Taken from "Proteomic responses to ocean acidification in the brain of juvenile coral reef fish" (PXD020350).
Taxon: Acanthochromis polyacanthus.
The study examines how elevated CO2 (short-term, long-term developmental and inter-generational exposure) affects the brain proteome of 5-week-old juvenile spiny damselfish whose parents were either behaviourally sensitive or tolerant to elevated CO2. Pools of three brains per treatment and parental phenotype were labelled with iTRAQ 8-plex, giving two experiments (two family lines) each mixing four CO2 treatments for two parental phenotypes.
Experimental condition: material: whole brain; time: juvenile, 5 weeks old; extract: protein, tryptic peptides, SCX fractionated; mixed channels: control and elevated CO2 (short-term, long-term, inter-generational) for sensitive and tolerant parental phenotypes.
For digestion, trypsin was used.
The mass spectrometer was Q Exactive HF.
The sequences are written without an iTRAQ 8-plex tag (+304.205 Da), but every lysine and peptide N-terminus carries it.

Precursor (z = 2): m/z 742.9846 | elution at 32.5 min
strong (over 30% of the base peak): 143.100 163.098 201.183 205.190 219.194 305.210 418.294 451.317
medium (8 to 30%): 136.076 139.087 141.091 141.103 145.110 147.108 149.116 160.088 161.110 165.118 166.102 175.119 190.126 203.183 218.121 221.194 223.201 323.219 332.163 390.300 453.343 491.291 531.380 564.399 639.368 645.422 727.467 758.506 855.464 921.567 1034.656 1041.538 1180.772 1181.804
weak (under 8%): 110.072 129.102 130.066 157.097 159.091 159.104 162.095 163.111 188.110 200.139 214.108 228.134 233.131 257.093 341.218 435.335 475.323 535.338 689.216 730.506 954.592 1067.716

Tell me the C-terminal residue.
K = lysine.

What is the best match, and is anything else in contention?
LLNLYIK
Certainty: almost certain, 99%

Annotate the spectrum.
136.08 [imm Y], 305.21 [intact tag], 341.22 [internal LNL], 390.30 [a1], 418.29 [b1], 451.32 [y1], 531.38 [b2], 564.40 [y2], 645.42 [b3], 727.47 [y3], 730.51 [a4], 758.51 [b4], 921.57 [b5], 954.59 [y5], 1034.66 [b6]